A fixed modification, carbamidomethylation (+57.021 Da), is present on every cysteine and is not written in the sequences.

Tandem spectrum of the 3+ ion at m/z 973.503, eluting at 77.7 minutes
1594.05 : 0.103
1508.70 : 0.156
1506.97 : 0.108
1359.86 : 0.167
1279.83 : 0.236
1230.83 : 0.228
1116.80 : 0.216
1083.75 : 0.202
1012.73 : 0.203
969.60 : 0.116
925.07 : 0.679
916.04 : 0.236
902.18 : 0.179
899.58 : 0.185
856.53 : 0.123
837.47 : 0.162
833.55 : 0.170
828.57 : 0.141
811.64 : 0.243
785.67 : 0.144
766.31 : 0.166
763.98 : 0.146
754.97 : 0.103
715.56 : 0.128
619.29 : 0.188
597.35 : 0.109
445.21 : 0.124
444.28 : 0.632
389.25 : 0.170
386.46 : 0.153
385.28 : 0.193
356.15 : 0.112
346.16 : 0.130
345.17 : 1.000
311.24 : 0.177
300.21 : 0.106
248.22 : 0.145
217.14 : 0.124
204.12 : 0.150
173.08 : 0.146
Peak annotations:
b2: 173.08
y2: 248.22
y3: 345.17
b4: 389.25
y4: 444.28
y4 M+1: 445.21
b15-H2O++: 754.97
b15++: 763.98
y7: 785.67
y15++ or b16-H2O++: 811.64
b8: 833.55
y8: 856.53
b17++: 902.18
b26+++: 925.07
y9: 969.60
y10: 1116.80
y11: 1279.83
b15-H2O: 1508.70
Peptide candidates:
  TADTPFSLFEGMAGTIYFLADLLVPTK, probability 0.90
Mods: none | Theoretical neutral mass: 2917.4823 Da | Share of listed intensity explained: 58% | Cleavages seen: 13 of 26 | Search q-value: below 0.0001 | Protein match: Glutathione S-transferase LANCL1 (Lancl1, O89112) | Stretches of unproven order: T1-A2, D3-T4, P5-L8, F9-T15, D21-L23

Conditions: Sample: Mus musculus. Peptides were generated by digestion with trypsin. Fragmentation: HCD; instrument: Orbitrap Fusion ETD. Fragment m/z values are accurate only to about 0.5.